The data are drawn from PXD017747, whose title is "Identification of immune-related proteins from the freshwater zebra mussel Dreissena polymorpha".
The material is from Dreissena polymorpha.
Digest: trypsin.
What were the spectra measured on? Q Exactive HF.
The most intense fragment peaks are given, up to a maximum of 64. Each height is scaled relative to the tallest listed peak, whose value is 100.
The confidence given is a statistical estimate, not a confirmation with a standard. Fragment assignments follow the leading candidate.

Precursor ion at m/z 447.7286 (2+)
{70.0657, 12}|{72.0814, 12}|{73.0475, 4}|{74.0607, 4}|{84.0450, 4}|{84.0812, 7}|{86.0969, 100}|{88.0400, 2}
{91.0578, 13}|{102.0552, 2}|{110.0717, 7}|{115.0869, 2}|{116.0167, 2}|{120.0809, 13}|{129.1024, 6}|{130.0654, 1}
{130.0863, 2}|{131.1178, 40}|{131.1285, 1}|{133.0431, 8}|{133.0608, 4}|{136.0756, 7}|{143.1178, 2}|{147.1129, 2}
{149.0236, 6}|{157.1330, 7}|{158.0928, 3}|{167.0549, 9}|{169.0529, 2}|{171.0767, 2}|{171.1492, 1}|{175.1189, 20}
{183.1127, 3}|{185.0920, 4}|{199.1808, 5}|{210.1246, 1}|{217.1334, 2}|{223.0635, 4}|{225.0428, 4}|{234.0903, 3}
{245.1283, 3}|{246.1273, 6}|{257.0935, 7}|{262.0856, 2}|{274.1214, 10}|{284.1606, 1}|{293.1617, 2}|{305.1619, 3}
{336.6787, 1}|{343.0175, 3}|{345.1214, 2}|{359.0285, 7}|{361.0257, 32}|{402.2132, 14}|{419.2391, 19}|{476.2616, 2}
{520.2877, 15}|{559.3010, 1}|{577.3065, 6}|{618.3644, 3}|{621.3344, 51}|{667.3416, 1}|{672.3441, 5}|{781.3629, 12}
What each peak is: 175.1189 -> y1, 419.2391 -> y3, 520.2877 -> y4, 621.3344 -> y5, 781.3629 -> y6, 274.1214 -> b2, 158.0928 -> y1-NH3, 305.1619 -> y2-NH3, 402.2132 -> y3-NH3, 246.1273 -> a2, 217.1334 -> int(PF-CO), 234.0903 -> int(C[+57.0215]T-CO), 245.1283 -> int(PF), 262.0856 -> int(C[+57.0215]T), 70.0657 -> P immonium, 74.0607 -> T immonium, 86.0969 -> L/I immonium, 120.0809 -> F immonium, 133.0431 -> C(cam) immonium
Proposed sequence: LC[+57.0215]TTPFR (0.99)
PTMs: carbamidomethylation on C2 | Molecular formula: C39H63N11O11S